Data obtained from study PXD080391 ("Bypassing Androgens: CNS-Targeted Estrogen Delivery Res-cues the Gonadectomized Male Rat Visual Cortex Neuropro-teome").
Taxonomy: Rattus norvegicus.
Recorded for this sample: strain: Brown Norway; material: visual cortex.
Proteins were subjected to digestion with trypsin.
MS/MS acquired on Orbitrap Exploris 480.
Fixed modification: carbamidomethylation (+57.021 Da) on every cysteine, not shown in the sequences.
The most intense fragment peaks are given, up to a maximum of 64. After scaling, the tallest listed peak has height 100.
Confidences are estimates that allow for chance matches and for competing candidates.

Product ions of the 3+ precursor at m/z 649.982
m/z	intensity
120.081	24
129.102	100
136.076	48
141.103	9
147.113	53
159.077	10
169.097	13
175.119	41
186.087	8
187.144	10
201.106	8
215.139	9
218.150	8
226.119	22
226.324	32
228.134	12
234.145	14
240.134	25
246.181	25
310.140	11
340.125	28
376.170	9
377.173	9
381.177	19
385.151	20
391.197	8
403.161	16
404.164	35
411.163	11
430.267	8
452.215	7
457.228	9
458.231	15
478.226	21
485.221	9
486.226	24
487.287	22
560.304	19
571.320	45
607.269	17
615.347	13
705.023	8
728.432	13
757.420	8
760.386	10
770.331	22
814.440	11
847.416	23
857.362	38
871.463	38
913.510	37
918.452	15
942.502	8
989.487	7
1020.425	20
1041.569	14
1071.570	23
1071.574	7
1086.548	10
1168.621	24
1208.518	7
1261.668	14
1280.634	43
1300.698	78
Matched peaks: y1 175.119; y4 478.226; y5 607.269; y6 770.331; y7 857.362; y8 1020.425; y10 1208.518; b2 215.139; a2 187.144; imm. Y 136.076
First choice: ITKTPQASTYSYETSDR, 0.99
Formula: C83H130N22O32; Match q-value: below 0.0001; Species: Rattus norvegicus; Observed mass: 1946.924 Da; Residues whose order the peaks leave open: I1-T2, K3-A7, S8-T9, T14-D16
Apparently also in the isolation window: GTVQGQLQGPVSK/2 at m/z 649.86, with y1 147.113; b2 159.077; y2 234.145; y4 430.267; y5 487.287; y6 615.347; y7 728.432; y9 913.510; y10 1041.569